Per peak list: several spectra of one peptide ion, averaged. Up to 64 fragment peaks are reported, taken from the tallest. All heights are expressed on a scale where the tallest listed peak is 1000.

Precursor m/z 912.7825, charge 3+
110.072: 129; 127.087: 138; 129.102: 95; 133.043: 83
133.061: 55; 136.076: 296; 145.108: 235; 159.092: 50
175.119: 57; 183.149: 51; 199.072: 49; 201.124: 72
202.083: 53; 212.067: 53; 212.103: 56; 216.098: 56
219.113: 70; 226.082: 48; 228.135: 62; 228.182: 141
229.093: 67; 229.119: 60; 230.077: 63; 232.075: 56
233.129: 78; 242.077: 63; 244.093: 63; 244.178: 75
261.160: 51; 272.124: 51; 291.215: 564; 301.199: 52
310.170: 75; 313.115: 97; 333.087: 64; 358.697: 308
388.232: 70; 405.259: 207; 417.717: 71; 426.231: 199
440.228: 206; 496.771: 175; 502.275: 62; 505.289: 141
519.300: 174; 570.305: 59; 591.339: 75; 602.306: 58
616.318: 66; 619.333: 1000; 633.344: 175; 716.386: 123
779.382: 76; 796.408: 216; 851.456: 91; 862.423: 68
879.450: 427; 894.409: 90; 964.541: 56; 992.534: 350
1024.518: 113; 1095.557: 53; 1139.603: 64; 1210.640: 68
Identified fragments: 619.333 b4; 291.215 y1; 879.450 b6; 992.534 b7; 136.076 immonium Y; 145.108 cleaved tag; 796.408 y5; 405.259 y2; 633.344 y4; 519.300 y3; 505.289 b3; 716.386 b5; 1024.518 y7; 851.456 a6; 894.409 y6-NH3; 133.043 immonium C(cam); 779.382 y5-NH3; 591.339 a4; 244.178 b1; 201.124 internal ID-CO; 388.232 y2-NH3; 219.113 internal FA; 1210.640 b9; 862.423 b6-NH3; 229.093 internal NN; 616.318 y4-NH3; 333.087 internal GDC[Carbamidomethyl]; 1139.603 b8; 228.135 internal AVG; 502.275 y3-NH3; 229.119 internal ID; 602.306 b4-NH3; 212.103 internal NP; 232.075 internal C[Carbamidomethyl]A; 964.541 a7; 1095.557 y8; 261.160 internal LF; 272.124 internal VGD
Call: [iTRAQ4plex]-VFNNPYLFAVGDC[Carbamidomethyl]AIDYNNNK[iTRAQ4plex] (prob. 99%)
Modifications: an iTRAQ 4-plex tag on the N-terminus, carbamidomethylation on C13 and an iTRAQ 4-plex tag on K21
Explained intensity: 70%
Cleavages seen: 15 of 20
Residues the ladder does not order: F2-N3, V10-C13, I15-D16

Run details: Source species: Plasmodium falciparum. MS/MS fragmentation: HCD.